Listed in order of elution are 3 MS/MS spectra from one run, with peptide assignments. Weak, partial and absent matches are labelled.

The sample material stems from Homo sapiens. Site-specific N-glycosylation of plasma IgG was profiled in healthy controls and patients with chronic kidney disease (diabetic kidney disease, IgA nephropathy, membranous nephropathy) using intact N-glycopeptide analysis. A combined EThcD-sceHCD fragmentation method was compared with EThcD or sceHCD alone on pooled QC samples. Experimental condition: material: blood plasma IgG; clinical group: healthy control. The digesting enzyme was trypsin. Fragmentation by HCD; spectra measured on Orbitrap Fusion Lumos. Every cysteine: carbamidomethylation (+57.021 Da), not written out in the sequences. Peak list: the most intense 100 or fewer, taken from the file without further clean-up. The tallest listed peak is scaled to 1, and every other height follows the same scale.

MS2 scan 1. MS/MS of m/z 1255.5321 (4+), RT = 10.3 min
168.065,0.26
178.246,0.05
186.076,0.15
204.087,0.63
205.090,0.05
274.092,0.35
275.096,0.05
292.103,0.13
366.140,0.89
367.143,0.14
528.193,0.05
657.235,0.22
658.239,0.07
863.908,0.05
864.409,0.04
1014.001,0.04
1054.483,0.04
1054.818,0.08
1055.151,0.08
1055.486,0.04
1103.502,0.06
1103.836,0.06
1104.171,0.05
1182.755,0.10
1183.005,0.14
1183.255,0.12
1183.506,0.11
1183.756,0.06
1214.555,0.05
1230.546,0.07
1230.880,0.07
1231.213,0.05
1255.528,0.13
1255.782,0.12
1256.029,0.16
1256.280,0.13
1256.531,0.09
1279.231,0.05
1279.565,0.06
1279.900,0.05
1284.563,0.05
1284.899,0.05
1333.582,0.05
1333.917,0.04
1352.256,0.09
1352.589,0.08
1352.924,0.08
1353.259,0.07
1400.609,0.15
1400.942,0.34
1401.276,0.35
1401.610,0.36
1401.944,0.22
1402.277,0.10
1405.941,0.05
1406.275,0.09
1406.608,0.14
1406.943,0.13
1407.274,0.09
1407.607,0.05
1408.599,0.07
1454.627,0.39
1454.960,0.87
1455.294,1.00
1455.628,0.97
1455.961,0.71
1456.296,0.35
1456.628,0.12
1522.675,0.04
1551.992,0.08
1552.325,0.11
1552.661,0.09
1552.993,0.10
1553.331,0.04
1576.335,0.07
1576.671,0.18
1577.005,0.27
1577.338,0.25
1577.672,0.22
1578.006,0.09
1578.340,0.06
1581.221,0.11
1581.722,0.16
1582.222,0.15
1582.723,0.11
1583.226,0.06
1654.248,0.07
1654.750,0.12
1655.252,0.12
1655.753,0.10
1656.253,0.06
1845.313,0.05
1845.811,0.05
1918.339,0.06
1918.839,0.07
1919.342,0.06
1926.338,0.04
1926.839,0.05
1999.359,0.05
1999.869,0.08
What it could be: not identified
Measured neutral mass: 5018.099 Da

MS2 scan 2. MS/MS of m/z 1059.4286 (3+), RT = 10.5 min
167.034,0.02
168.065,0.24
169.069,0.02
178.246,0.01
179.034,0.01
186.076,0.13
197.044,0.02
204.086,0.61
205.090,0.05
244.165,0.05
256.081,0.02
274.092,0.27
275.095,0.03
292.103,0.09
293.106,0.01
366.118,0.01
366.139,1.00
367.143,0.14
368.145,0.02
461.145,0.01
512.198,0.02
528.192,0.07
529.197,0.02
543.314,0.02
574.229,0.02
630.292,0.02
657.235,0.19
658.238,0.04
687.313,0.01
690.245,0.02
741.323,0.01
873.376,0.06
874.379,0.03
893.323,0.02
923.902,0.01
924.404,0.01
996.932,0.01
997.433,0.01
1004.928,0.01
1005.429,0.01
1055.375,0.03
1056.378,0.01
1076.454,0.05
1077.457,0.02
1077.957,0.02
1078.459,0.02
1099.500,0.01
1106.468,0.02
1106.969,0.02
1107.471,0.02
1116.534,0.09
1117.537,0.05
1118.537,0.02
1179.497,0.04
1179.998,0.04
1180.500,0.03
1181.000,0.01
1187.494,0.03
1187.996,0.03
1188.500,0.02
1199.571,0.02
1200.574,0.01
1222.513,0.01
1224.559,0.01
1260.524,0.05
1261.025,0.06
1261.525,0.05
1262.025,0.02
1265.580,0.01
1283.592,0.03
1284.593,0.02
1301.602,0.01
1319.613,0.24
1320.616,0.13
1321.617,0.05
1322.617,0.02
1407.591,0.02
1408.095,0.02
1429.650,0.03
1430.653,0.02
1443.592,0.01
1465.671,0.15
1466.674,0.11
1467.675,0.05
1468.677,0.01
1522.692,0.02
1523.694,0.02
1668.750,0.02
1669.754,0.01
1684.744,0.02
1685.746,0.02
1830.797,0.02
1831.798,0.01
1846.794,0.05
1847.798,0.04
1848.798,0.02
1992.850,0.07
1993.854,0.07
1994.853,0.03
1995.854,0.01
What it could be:
  N(+2059.73)ECGILADPK, 0.90
Chemical formula: C125H206N18O74S
Monoisotopic mass: 3175.2630 Da
Measured neutral mass: 3175.264 Da
Ions assigned: [(244.165, "y2"), (543.314, "y5"), (461.145, "b4"), (574.229, "b5"), (687.313, "b6"), (873.376, "b8"), (741.323, "b7-NH3"), (168.065, "HexNAc-2H2O"), (186.076, "HexNAc-H2O"), (204.086, "HexNAc"), (274.092, "NeuAc-H2O"), (292.103, "NeuAc"), (366.139, "HexHexNAc"), (512.198, "HexHexNAcFuc"), (528.192, "Hex2HexNAc"), (657.235, "HexHexNAcNeuAc"), (923.902, "Y4(2+)"), (1004.928, "Y5(2+)"), (1116.534, "Y0"), (1319.613, "Y1"), (1465.671, "Y1+Fuc"), (1522.692, "Y2"), (1668.750, "Y2+Fuc"), (1684.744, "Y3"), (1846.794, "Y4"), (169.069, "HexNAc-2H2O+i"), (205.090, "HexNAc+i"), (275.095, "NeuAc-H2O+i"), (293.106, "NeuAc+i"), (367.143, "HexHexNAc+i"), (368.145, "HexHexNAc+2i"), (529.197, "Hex2HexNAc+i"), (658.238, "HexHexNAcNeuAc+i"), (874.379, "b8+i"), (924.404, "Y4(2+)+i"), (1005.429, "Y5(2+)+i"), (1117.537, "Y0+i"), (1118.537, "Y0+2i"), (1320.616, "Y1+i"), (1321.617, "Y1+2i"), (1322.617, "Y1+3i"), (1466.674, "Y1+Fuc+i"), (1467.675, "Y1+Fuc+2i"), (1468.677, "Y1+Fuc+3i"), (1523.694, "Y2+i"), (1669.754, "Y2+Fuc+i"), (1685.746, "Y3+i"), (1847.798, "Y4+i"), (1848.798, "Y4+2i")]

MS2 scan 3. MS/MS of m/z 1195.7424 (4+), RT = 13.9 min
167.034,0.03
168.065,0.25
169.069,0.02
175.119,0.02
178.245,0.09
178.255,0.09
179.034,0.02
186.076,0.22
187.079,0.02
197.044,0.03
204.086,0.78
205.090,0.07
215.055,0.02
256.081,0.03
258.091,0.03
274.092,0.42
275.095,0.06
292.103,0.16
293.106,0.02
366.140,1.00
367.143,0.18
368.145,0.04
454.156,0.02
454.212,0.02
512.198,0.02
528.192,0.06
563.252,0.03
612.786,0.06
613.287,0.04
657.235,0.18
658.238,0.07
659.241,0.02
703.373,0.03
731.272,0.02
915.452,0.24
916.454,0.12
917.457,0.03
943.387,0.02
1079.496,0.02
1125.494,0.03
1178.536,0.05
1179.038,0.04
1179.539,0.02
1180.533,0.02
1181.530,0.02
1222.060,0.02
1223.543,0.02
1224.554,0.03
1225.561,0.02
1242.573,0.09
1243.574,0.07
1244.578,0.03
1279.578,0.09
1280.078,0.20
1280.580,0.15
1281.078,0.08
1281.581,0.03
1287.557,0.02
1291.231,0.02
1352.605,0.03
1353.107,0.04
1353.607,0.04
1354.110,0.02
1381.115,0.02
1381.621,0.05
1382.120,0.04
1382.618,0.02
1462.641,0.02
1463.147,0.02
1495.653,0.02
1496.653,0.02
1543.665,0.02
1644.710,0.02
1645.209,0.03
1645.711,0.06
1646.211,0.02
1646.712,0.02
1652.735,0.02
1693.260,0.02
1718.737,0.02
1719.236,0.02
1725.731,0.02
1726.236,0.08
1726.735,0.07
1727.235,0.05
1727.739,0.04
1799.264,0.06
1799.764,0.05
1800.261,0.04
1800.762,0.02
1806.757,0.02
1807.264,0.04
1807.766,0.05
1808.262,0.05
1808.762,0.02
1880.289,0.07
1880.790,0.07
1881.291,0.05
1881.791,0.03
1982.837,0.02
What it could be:
  GLTFQQN(+2424.87)ASSM(+15.99)CVPDQDTAIR, 0.90
Chemical formula: C189H307N35O103S2
Monoisotopic mass: 4778.9302 Da
Measured neutral mass: 4778.940 Da
Ions assigned: [(175.119, "y1"), (703.373, "y6"), (915.452, "y8"), (1495.653, "y13"), (1181.530, "b11"), (168.065, "HexNAc-2H2O"), (186.076, "HexNAc-H2O"), (204.086, "HexNAc"), (274.092, "NeuAc-H2O"), (292.103, "NeuAc"), (366.140, "HexHexNAc"), (512.198, "HexHexNAcFuc"), (528.192, "Hex2HexNAc"), (657.235, "HexHexNAcNeuAc"), (1279.578, "Y1(2+)"), (1352.605, "Y1+Fuc(2+)"), (1381.115, "Y2(2+)"), (169.069, "HexNAc-2H2O+i"), (187.079, "HexNAc-H2O+i"), (205.090, "HexNAc+i"), (275.095, "NeuAc-H2O+i"), (293.106, "NeuAc+i"), (367.143, "HexHexNAc+i"), (368.145, "HexHexNAc+2i"), (658.238, "HexHexNAcNeuAc+i"), (659.241, "HexHexNAcNeuAc+2i"), (916.454, "y8+i"), (917.457, "y8+2i"), (1280.078, "Y1(2+)+i"), (1280.580, "Y1(2+)+2i"), (1281.078, "Y1(2+)+3i"), (1353.107, "Y1+Fuc(2+)+i"), (1353.607, "Y1+Fuc(2+)+2i"), (1354.110, "Y1+Fuc(2+)+3i"), (1381.621, "Y2(2+)+i"), (1382.120, "Y2(2+)+2i"), (1382.618, "Y2(2+)+3i"), (1496.653, "y13+i")]